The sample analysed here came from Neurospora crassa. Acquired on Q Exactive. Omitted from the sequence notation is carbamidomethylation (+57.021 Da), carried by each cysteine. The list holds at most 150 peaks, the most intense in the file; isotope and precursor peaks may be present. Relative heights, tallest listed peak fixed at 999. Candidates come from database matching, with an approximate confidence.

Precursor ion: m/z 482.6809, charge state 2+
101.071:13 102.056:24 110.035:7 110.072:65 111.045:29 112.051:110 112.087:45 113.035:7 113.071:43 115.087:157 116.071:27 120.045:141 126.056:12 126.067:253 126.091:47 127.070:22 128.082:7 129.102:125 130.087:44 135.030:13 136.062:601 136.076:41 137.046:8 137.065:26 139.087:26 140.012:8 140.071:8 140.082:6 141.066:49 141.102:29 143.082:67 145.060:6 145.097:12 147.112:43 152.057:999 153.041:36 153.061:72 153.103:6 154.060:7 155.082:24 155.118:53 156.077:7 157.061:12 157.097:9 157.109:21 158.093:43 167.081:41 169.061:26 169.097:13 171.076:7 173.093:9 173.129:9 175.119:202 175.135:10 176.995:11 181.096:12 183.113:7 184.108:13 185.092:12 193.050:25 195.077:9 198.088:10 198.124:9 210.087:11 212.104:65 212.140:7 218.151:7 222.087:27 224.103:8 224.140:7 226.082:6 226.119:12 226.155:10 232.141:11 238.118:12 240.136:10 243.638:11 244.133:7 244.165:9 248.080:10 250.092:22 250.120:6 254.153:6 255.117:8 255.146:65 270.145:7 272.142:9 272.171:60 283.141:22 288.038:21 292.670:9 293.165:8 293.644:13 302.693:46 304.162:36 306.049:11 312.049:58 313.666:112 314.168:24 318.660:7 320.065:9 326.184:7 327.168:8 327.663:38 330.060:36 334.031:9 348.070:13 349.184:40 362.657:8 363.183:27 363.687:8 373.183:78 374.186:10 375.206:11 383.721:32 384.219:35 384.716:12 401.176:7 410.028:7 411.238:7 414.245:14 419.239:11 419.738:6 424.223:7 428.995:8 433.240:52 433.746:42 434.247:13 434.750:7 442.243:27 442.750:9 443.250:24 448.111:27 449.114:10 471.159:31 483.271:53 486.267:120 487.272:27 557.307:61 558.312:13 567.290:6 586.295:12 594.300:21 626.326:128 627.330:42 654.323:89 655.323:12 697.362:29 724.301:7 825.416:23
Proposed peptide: AAS[+79.9663]AIS[+79.9663]ER 0.99
Molecular formula: C32H59N11O19P2 | Precursor error: +0.9 ppm | Intensity explained: 18% | Backbone bonds with an ion: 4 of 7
Identified fragments:
102.056,E immonium
112.087,R-17 immonium
115.087,a2
143.082,b2
157.109,y1-18
158.093,y1-17
175.119,y1
212.104,b3-98
243.638,y4-98^2
283.141,b4-98
304.162,y2
362.657,y6-98^2
373.183,y3-98
374.186,y3-98 M+1
471.159,y3
486.267,y4-98
487.272,y4-98 M+1
557.307,y5-98
558.312,y5-98 M+1
724.301,y6-98